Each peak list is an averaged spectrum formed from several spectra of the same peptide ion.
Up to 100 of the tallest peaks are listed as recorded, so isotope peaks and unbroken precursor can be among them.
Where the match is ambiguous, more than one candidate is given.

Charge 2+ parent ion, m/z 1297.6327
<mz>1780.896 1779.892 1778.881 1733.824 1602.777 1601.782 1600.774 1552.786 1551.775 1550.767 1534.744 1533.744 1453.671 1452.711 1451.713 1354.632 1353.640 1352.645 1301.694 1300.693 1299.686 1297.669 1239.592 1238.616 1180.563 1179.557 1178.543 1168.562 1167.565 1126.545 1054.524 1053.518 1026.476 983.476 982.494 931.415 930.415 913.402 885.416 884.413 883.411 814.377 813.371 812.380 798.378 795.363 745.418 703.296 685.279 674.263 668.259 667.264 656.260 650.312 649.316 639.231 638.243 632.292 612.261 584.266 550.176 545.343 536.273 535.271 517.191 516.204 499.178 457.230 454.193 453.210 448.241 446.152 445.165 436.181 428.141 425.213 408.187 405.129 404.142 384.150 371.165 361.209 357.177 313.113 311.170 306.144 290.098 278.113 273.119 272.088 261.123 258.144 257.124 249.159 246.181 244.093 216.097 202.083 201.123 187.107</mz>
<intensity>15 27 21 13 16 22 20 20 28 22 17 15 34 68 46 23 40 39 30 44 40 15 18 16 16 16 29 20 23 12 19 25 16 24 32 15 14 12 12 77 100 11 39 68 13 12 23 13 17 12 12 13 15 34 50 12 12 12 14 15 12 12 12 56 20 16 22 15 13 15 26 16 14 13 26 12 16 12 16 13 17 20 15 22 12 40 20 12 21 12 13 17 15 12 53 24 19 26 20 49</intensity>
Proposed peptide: SVAN[Deamidated]SQDIDLVVNANAVAYNSSDVK (0.95)
Molecular formula: C109H176N30O43
Calculated mass: 2593.2508 Da
Share of listed intensity explained: 60%
Cleavages seen: 19 of 24
Stretches of unproven order: S1-V2, N4-D7, V24-K25
Peak labels: 883.411 [y8+]; 884.413 [y8+ 13C]; 1452.711 [y14+ 13C]; 812.380 [y7+]; 535.271 [y5+]; 246.181 [y2+]; 649.316 [y6+]; 187.107 [b2+]; 1451.713 [y14+]; 1353.640 [y13+ 13C]; 1352.645 [y13+]; 813.371 [y7+ 13C]; 650.312 [y6+ 13C]; 982.494 [y9+]; 1551.775 [y15+ 13C]; 1779.892 [y17+ 13C]; 448.241 [y4+]; 1053.518 [y10+]; 1354.632 [y13+ 13C2]; 1167.565 [y11+]; 1550.767 [y15+]; 1778.881 [y17+]; 290.098 [internal SSD]; 1168.562 [y11+ 13C]; 361.209 [y3+]; 1552.786 [y15+ 13C2]; 1054.524 [y10+ 13C]; 258.144 [b3+]; 685.279 [b7-H2O+]; 1534.744 [y15-NH3+ 13C]; 371.165 [internal NANA]; 1238.616 [y12+]; 1026.476 [b10-H2O+]; 404.142 [internal NSSD]; 446.152 [internal N[Deamidated]SQD]; 931.415 [b9+]; 257.124 [internal ANA]; 357.177 [internal QDI]; 457.230 [internal DIDL]; 1533.744 [y15-NH3+]; 1780.896 [y17+ 13C2]; 436.181 [internal AYNS]; 703.296 [b7+]; 536.273 [y5+ 13C]; 885.416 [y8+ 13C2]; 913.402 [b9-H2O+]; 795.363 [y7-NH3+]; 272.088 [internal SSD-H2O]; 1126.545 [b11-NH3+]; 632.292 [y6-NH3+]; 814.377 [y7+ 13C2]

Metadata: Organism: Escherichia coli. Fragmentation = HCD.